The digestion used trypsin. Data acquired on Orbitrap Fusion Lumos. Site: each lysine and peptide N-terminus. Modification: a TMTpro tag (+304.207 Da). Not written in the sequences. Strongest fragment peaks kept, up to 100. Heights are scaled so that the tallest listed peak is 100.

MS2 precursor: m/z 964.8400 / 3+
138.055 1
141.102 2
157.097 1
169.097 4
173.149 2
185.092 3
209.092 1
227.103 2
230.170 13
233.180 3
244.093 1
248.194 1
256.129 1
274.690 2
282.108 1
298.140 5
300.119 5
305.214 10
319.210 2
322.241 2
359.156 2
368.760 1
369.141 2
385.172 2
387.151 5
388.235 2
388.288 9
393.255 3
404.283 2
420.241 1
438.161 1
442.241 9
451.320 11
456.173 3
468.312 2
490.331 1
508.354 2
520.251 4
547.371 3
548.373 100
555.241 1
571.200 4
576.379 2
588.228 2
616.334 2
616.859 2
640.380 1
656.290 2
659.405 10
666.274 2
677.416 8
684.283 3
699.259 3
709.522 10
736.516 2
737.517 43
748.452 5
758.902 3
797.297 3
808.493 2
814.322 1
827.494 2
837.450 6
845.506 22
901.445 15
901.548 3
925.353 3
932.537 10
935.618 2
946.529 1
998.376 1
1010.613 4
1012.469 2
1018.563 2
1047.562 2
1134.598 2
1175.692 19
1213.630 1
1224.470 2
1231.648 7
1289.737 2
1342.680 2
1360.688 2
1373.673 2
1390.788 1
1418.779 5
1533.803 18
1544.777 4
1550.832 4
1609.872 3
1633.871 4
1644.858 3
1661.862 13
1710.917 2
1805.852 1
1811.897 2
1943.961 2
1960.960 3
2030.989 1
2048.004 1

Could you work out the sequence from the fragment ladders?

For the precursor at m/z 964.8400 in charge state 3+, the neutral mass is 2891.498 Da.

Start at 19.018 (water plus a proton) and follow the y series from the C-terminus:
y1 451.320: +432.302 = K(+304.21)
y2 548.373: +97.053 = P
y3 677.416: +129.043 = E
y4 748.452: +71.036 = A
y5 845.506: +97.054 = P
y6 932.537: +87.031 = S
y7 1047.562: +115.025 = D
y8 1134.598: +87.036 = S
y9 1231.648: +97.050 = P
Going from the last y ion to the whole peptide (MH+): 1660.86 = residues left unassigned

From the N-terminus, the b series, with one proton (1.007) as its origin:
b1 737.517: +736.510 = K(+304.21) with the terminal +304.21
b(n) 1175.692: +438.175 = residues left unassigned
b(n) 1289.737: +114.045 = possibly N, or G + G
b(n) 1418.779: +129.042 = E
b(n) 1533.803: +115.024 = D
b(n) 1661.862: +128.059 = Q
b(n) 1960.960: +299.098 = residues left unassigned
b(n) 2048.004: +87.044 = S

So far the sequence reads K<438.175><114.045>EDQPSDSPAEPK, with masses in place of the unread parts.

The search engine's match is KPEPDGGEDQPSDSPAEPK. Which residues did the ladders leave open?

- PEPD: calculated 438.175, observed 438.175
- GG: calculated 114.043, observed 114.045
Total: 2891.497 Da calculated, 2891.498 Da from the precursor.

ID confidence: high
Fragment annotation:
ion	m/z
PA-CO internal	141.102
PS-CO internal	157.097
PA internal	169.097
PS internal	185.092
PE-H2O internal	209.092
PE internal	227.103
DQ internal	244.093
SPA internal	256.129
y2^2	274.690
PSD-H2O internal	282.108
PAE internal	298.140
PSD internal	300.119
cleaved tag	305.214
SPAE internal	385.172
PSDS internal	387.151
y1	451.320
PDGGE internal	456.173
y2	548.373
PSDSPA internal	555.241
PDGGED internal	571.200
y9^2	616.334
b6^2	616.859
y3-H2O	659.405
y3	677.416
a1	709.522
b1	737.517
y4	748.452
y5-H2O	827.494
y5	845.506
y6	932.537
a3	935.618
y7	1047.562
y8	1134.598
b5	1175.692
y9-H2O	1213.630
y9	1231.648
b7	1289.737
y10-NH3	1342.680
a8	1390.788
b8	1418.779
b9	1533.803
a10	1633.871
b10	1661.862
b13-NH3	1943.961
b13	1960.960
b14-NH3	2030.989
b14	2048.004